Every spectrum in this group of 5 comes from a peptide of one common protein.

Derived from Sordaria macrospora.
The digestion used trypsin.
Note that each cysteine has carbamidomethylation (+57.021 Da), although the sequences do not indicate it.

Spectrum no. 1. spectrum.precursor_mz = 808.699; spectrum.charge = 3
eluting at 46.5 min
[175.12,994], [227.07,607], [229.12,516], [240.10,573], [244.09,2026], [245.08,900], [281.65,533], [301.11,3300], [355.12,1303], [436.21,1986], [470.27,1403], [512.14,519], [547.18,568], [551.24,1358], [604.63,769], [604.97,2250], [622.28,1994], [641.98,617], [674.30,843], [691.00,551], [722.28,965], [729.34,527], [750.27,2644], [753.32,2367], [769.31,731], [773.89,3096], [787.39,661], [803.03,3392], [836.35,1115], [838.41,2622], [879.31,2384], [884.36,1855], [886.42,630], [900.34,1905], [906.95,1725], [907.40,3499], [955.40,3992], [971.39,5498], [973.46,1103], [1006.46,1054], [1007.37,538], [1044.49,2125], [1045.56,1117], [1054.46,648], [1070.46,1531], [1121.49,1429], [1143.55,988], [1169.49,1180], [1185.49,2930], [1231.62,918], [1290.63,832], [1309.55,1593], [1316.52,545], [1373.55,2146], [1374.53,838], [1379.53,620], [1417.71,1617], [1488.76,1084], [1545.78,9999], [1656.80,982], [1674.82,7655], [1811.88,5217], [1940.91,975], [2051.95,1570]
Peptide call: [Gln->pyro-Glu]-QQDEEHEGASVGEQLIEACRR (confidence 0.99)
Fragment ions:
- y1+, 175.12
- y4++, 281.65
- y8+, 1045.56
- y10+, 1231.62
- y12+, 1417.71
- y13+, 1488.76
- y14+, 1545.78
- y15+, 1674.82
- y16+, 1811.88
- y17+, 1940.91
- b2+, 240.10
- b3+, 355.12
- b6+, 750.27
- b7+, 879.31
- b9+, 1007.37
- b13+, 1379.53
- y5-NH3+, 674.30
- y6-NH3+, 787.39
- y15-H2O+, 1656.80
- y18-H2O+, 2051.95
- a6+, 722.28
- prec-NH3+++, 803.03
Probable second peptide in the scan: DQGMDVAM[Oxidation]MADSSSR, 2+, precursor 808.82. Ions: b2+ 244.09, b3+ 301.11, y4+ 436.21, b5+ 547.18, y5+ 551.24, y6+ 622.28, y7+ 753.32, y9+ 971.39, y10+ 1070.46, y11+ 1185.49, y13+ 1373.55

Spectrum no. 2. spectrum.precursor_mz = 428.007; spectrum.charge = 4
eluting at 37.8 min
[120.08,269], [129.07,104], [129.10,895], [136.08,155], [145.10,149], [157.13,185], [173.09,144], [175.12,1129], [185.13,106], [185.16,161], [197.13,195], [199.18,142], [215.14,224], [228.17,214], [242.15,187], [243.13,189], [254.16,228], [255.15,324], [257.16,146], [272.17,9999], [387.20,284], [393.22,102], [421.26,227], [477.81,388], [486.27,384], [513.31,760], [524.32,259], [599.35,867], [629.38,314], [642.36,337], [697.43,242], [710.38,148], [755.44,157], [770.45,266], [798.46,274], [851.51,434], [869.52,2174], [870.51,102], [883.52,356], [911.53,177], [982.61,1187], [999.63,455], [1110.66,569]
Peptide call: VKNKGGLTALQLVDPR (confidence 0.99)
Fragment ions:
- y1+, 175.12
- y2+, 272.17
- y3+, 387.20
- y4+, 486.27
- y5+, 599.35
- y8+, 911.53
- b2+, 228.17
- b7+, 697.43
- b9+, 869.52
- b10+, 982.61
- b11+, 1110.66
- y2-H2O+, 254.16
- y2-NH3+, 255.15
- y6-NH3+, 710.38
- b9-H2O+, 851.51
- int TA-CO, 145.10
- int AL-CO, 157.13
- int TA, 173.09
- int AL, 185.13
- int LT-H2O, 197.13
- int LT, 215.14
- int LQ, 242.15

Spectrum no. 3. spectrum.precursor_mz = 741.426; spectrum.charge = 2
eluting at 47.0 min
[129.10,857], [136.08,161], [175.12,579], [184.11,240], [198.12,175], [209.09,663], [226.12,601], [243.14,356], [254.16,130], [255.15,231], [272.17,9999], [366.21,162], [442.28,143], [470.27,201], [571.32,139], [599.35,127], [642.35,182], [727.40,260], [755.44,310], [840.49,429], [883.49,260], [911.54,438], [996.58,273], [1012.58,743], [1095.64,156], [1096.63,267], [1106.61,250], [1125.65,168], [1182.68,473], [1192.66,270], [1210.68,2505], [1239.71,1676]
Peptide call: NKGGLTALQLVDPR (confidence 0.99)
Fragment ions:
- y1+, 175.12
- y2+, 272.17
- y5+, 599.35
- y6+, 727.40
- y7+, 840.49
- y8+, 911.54
- y9+, 1012.58
- y10+, 1125.65
- y11+, 1182.68
- y12+, 1239.71
- b2+, 243.14
- b5+, 470.27
- b6+, 571.32
- b7+, 642.35
- b8+, 755.44
- b9+, 883.49
- b10+, 996.58
- b11+, 1095.64
- b12+, 1210.68
- y2-H2O+, 254.16
- y2-NH3+, 255.15
- b2-NH3+, 226.12
- b12-H2O+, 1192.66
- a5+, 442.28

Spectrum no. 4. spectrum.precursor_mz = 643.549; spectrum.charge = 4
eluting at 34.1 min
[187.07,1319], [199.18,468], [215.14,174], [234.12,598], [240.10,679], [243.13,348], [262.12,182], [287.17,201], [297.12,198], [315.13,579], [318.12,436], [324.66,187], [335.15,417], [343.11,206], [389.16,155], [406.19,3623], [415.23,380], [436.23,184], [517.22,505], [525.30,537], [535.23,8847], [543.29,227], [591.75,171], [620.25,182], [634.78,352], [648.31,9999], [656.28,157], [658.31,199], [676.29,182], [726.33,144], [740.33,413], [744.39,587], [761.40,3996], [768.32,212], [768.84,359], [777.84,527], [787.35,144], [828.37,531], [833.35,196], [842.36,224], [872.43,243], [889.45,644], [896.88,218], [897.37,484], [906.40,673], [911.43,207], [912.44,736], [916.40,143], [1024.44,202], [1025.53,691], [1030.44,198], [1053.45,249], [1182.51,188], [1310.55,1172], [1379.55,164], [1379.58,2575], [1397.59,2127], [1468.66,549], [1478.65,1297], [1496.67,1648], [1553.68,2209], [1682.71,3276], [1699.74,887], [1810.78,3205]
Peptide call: TGKQQDEEHEGASVGEQLIEACR (confidence 0.99)
Fragment ions:
- y2+, 335.15
- y3+, 406.19
- y4+, 535.23
- y5+, 648.31
- y5++, 324.66
- y6+, 761.40
- y7+, 889.45
- b3+, 287.17
- b4+, 415.23
- b5+, 543.29
- b6+, 658.31
- b7+, 787.35
- b8+, 916.40
- b9+, 1053.45
- b10+, 1182.51
- b10++, 591.75
- b11++, 620.25
- b12+, 1310.55
- b13+, 1397.59
- b14+, 1496.67
- b15+, 1553.68
- b16+, 1682.71
- b17+, 1810.78
- y2-NH3+, 318.12
- y3-NH3+, 389.16
- y4-H2O+, 517.22
- y7-NH3+, 872.43
- y7-H2O++, 436.23
- b13-H2O+, 1379.58
- b14-H2O+, 1478.65
- b14-NH3++, 740.33
- b15-NH3++, 768.84
- b16-NH3++, 833.35
- b17-H2O++, 896.88
- b17-NH3++, 897.37
- a14+, 1468.66
- int EG, 187.07
- int IE-CO, 215.14
- int IE, 243.13
- int GEQ-H2O, 297.12
- int GEQ, 315.13

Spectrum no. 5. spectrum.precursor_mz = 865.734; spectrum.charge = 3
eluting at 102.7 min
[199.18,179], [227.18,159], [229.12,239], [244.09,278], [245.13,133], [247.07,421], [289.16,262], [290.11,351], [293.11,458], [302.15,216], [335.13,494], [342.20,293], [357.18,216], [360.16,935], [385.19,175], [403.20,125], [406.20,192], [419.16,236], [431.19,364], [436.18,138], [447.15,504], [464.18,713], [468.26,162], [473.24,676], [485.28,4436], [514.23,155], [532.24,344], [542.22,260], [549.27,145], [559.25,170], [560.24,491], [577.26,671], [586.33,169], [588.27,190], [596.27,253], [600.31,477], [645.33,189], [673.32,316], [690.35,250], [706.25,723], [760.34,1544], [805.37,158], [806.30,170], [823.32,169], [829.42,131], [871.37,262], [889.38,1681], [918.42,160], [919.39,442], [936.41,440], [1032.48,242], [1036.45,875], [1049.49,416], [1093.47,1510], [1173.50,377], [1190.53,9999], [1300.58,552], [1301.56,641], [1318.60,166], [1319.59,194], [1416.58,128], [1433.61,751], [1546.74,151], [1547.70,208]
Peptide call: GNYEIIDMLLDQPGFECDPVNR (confidence 0.98)
Fragment ions:
- y2+, 289.16
- y4+, 485.28
- y5+, 600.31
- y6+, 760.34
- y7+, 889.38
- y8+, 1036.45
- y9+, 1093.47
- y10+, 1190.53
- y12+, 1433.61
- b3+, 335.13
- b4+, 464.18
- b5+, 577.26
- b6+, 690.35
- b7+, 805.37
- b8+, 936.41
- b9+, 1049.49
- y4-NH3+, 468.26
- y7-H2O+, 871.37
- y10-NH3+, 1173.50
- y11-H2O+, 1300.58
- y11-NH3+, 1301.56
- y12-NH3+, 1416.58
- b4-NH3+, 447.15
- b5-H2O+, 559.25
- b5-NH3+, 560.24
- b6-NH3+, 673.32
- b8-NH3+, 919.39
- b9-NH3+, 1032.48
- a4+, 436.18
- a5+, 549.27
- int II-CO, 199.18
- int II, 227.18
- int ID, 229.12
- int DQ, 244.09
- int ML, 245.13
- int DM, 247.07
- int YE, 293.11
- int PGF, 302.15
- int IID, 342.20
- int LDQ, 357.18
- int IDM, 360.16
- int YEI, 406.20
- int PGFE, 431.19
- int IIDM, 473.24
- int PGFECD, 706.25

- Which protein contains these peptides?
  Ankyrin repeat protein (SMACR_01268, A0A8S8ZSJ3).

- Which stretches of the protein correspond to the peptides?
  TGKQQDEEHEGASVGEQLIEACR (2-24), QQDEEHEGASVGEQLIEACRR (5-25), GNYEIIDMLLDQPGFECDPVNR (66-87), VKNKGGLTALQLVDPR (128-143), NKGGLTALQLVDPR (130-143).

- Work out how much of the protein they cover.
  Together they cover 62 out of 208 residues (30%).